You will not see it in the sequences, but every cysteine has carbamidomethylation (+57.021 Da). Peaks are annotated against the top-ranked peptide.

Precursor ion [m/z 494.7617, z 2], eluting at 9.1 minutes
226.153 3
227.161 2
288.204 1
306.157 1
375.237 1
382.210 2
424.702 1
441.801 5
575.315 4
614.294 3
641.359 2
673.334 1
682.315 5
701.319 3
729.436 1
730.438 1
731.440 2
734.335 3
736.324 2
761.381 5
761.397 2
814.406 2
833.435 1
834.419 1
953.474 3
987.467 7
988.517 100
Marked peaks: 288.204 -> y2 +IR | 375.237 -> y3 +S | 575.315 -> y5 +AE | 761.381 -> y7 +GE | 614.294 -> b6 | 701.319 -> b7 +S | 814.406 -> b8 +I | 988.517 -> prec
Proposed sequence: ARGEAESIR
Match confidence: 0.90
Also possible: n/a
Mods: none
Elemental formula: C39H69N15O15
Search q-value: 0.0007
From protein: Stomatin/prohibitin-related protein (CCNA_02619, A0A0H3CA87)
Taxon: Caulobacter vibrioides

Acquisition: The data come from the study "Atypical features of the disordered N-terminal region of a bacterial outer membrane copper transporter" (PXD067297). Sample species: Caulobacter vibrioides NA1000. Conditions of this sample: strain: NA1000; medium: PYE. Digest: trypsin. Acquired on timsTOF Pro.